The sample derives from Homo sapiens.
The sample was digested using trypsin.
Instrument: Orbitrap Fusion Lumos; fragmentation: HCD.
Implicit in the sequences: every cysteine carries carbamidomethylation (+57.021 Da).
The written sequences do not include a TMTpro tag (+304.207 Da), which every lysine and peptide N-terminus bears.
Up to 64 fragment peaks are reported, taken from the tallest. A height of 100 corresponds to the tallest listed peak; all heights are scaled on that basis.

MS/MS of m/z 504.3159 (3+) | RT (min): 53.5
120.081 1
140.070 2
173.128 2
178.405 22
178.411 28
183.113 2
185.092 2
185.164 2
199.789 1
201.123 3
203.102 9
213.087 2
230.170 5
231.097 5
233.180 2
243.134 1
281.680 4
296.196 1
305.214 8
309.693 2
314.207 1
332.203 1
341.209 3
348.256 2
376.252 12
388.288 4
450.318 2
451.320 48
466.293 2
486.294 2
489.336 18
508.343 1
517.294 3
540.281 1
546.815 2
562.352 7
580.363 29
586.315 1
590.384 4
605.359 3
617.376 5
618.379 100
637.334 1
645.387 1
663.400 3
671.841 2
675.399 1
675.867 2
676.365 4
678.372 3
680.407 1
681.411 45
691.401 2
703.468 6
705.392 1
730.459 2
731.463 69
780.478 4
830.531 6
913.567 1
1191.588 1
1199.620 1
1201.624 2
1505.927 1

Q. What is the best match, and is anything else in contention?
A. {"ALELVTEK": 0.99}

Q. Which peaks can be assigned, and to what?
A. 173.128 internal-VT-CO, 183.113 internal-VT-H2O, 201.123 internal-VT, 203.102 internal-TE-CO, 213.087 internal-TE-H2O, 231.097 internal-TE, 243.134 internal-LE, 281.680 y2-H2O++, 296.196 internal-LVT-H2O, 305.214 intact tag, 314.207 internal-LVT, 332.203 y3-H2O++, 341.209 y3++, 348.256 a1+, 376.252 b1+, 451.320 y1+, 489.336 b2+, 562.352 y2-H2O+, 580.363 y2+, 590.384 a3+, 618.379 b3+, 663.400 y3-H2O+, 681.411 y3+, 703.468 a4+, 731.463 b4+, 780.478 y4+, 830.531 b5+, 913.567 b6-H2O+